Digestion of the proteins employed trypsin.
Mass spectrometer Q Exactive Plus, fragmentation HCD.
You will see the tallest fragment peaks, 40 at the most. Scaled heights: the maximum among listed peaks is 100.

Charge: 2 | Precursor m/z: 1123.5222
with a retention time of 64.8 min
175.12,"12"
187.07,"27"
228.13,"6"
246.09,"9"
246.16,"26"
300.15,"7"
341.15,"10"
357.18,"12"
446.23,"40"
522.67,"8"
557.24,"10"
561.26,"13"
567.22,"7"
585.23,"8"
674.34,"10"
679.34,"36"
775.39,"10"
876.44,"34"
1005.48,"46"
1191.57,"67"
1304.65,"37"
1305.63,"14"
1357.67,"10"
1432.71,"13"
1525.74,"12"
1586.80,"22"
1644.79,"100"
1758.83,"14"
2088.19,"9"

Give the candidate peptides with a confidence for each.
GLGEMNPDQLWETTLDAEAR, 99%

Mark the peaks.
175.12 [y1+] | 187.07 [GE internal] | 228.13 [b3+] | 246.09 [MN internal] | 246.16 [y2+] | 300.15 [LGE internal] | 341.15 [PDQ internal] | 357.18 [b4+] | 446.23 [y4+] | 561.26 [y5+] | 585.23 [b6-NH3+] | 674.34 [y6+] | 775.39 [y7+] | 876.44 [y8+] | 1005.48 [y9+] | 1191.57 [y10+] | 1304.65 [y11+] | 1432.71 [y12+] | 1644.79 [y14+] | 1758.83 [y15+]